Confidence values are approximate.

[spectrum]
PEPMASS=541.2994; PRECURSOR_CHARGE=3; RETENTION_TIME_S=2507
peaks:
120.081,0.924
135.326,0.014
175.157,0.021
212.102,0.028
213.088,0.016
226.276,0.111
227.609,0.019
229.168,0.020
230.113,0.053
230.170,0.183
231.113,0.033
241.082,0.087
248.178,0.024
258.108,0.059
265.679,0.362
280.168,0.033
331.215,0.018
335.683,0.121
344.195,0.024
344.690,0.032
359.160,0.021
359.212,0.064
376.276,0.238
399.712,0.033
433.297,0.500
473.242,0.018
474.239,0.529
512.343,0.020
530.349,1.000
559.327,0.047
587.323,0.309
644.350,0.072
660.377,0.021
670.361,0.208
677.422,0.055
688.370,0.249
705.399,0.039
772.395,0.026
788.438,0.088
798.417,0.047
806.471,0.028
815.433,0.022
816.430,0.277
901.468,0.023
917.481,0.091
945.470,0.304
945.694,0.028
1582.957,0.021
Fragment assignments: y1 = 376.276, y2 = 433.297, y3 = 530.349, y3^2 = 265.679, y4 = 677.422, b1 = 359.212, b2 = 474.239, b3 = 587.323, b4 = 688.370, b5 = 816.430, b6 = 945.470, b4-H2O = 670.361, b5-H2O = 798.417, a1 = 331.215, a3 = 559.327, a4 = 660.377, a5 = 788.438, a6 = 917.481, internal-TQ-H2O = 212.102, internal-TQ = 230.113, internal-QE = 258.108, imm. F = 120.081, intact tag = 230.170
Proposed peptide: (tmt)-EDITQEFPGK(tmt)
Match confidence: 99%
Mods: a TMT 6/10/11-plex tag on the N-terminus and a TMT 6/10/11-plex tag on K10
Molecular formula: C67[13C]8H118N14[15N]2O23
Calculated mass: 1620.8765 Da
Precursor error: -0.1 ppm
Share of listed intensity explained: 86%
Protein: Eukaryotic translation initiation factor 4 gamma 2 (EIF4G2, P78344)
Residues: 871-880
Organism: Homo sapiens
Residues whose order the peaks leave open: none

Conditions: Source species: Homo sapiens. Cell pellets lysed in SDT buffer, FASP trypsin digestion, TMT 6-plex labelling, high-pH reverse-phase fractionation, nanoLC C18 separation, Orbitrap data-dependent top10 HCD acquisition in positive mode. Experimental condition: strain: SaOS-2; material: osteosarcoma cells; tmt mix: MST4 overexpression and empty vector control, three replicates each. Protease for the digest: trypsin. Note that the data were acquired on Orbitrap Fusion with HCD fragmentation.